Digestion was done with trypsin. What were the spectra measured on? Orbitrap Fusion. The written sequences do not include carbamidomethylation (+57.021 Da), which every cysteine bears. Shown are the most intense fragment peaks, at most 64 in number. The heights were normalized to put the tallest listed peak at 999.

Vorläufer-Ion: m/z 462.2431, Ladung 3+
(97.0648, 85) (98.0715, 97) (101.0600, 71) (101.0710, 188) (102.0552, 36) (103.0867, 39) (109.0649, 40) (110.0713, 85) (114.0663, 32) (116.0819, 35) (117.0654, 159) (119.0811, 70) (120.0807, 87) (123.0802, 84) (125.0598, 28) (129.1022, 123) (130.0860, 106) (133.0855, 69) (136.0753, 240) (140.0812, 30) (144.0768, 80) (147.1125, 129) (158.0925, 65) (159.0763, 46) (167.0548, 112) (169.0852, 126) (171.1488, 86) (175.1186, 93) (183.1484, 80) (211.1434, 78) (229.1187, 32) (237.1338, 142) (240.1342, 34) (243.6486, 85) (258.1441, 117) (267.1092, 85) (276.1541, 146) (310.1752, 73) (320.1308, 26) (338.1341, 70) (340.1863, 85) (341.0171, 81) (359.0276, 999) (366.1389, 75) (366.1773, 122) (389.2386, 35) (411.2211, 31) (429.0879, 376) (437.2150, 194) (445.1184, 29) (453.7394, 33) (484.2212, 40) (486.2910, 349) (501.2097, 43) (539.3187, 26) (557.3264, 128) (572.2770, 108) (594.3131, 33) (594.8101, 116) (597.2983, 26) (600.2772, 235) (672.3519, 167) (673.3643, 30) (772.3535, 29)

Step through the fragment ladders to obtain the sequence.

For precursor m/z 462.2431 and charge 3+: neutral mass 1383.707 Da.

y-ion series, C-terminus onward, starting at 19.018 (water plus a proton):
y1 147.1125: +128.0947 = K
y2 276.1541: +129.0416 = E
y3 389.2386: +113.0845 = L/I
y4 486.2910: +97.0524 = P
y5 557.3264: +71.0354 = A
y6 672.3519: +115.0255 = D
Last y -> MH+ (whole peptide): 712.36 = unidentified residues

b ions, from the N-terminus, starting at a proton (1.007):
b2 237.1338: +236.1265 = tentatively H + V, order unknown
b3 366.1773: +129.0435 = E
b4 437.2150: +71.0377 = A
b5 600.2772: +163.0622 = Y

b 600.2772 plus y 672.3519 differs from the neutral mass plus two protons by 113.09 = L/I

Reading, N- to C-terminus: <236.1265>EAYLDAPLEK (unresolved stretches are given as masses). Each L may be isoleucine.

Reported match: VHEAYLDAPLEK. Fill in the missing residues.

236.1265 Da is VH, whose residues add up to 236.127.
Total: 1383.703 Da calculated, 1383.707 Da from the precursor.

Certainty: very strong, 99%
Annotated peaks:
102.0552,E immonium
110.0713,H immonium
129.1022,y1-H2O+
130.0860,y1-NH3+
136.0753,Y immonium
147.1125,y1+
237.1338,b2+
243.6486,y4++
258.1441,y2-H2O+
276.1541,y2+
340.1863,internal PLE
366.1773,b3+
389.2386,y3+
411.2211,internal APLE
437.2150,b4+
486.2910,y4+
501.2097,internal HEAY
539.3187,y5-H2O+
557.3264,y5+
572.2770,a5+
600.2772,b5+
672.3519,y6+